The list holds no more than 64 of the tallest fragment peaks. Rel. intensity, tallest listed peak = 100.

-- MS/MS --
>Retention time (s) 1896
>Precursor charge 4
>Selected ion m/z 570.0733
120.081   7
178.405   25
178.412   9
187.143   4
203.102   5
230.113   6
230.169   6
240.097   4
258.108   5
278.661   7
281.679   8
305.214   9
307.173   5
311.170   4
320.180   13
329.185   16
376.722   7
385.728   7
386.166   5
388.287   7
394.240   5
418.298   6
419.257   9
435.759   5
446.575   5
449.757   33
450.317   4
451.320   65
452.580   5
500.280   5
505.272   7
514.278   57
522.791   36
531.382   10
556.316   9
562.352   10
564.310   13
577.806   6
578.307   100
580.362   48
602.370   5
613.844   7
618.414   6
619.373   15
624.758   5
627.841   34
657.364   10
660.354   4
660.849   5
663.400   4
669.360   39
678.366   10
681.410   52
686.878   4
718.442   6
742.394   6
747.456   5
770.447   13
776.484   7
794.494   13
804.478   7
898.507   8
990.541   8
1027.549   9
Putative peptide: (+304.21)-NHTLQEQVTQLTEK(+304.21) - 99%
Modified residues: a TMTpro tag on the N-terminus and a TMTpro tag on K14
Calculated mass: 2276.2622 Da
Precursor mass error: +0.9 ppm
Explained intensity: 72%
From protein: Early endosome antigen 1 (EEA1, Q15075)
Location: 570-583
Order taken from the database: none
Identified fragments:
internal TQ	230.113
internal QE-H2O	240.097
internal QE	258.108
b2++	278.661
y2-H2O++	281.679
tag ion	305.214
b3-H2O++	320.180
b3++	329.185
b4-H2O++	376.722
b4++	385.728
internal QEQ	386.166
b1	419.257
b5++	449.757
y1	451.320
b6-H2O++	505.272
b6++	514.278
b2	556.316
y2-H2O	562.352
b7++	578.307
y2	580.362
b8++	627.841
b3	657.364
y3-H2O	663.400
b9-H2O++	669.360
b9++	678.366
y3	681.410
b10++	742.394
b4	770.447
y4-H2O	776.484
y4	794.494
b5	898.507
b6	1027.549

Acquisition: Species of origin: Homo sapiens. Protein digestion was performed with trypsin. MS/MS on Orbitrap Fusion Lumos, fragmentation by HCD.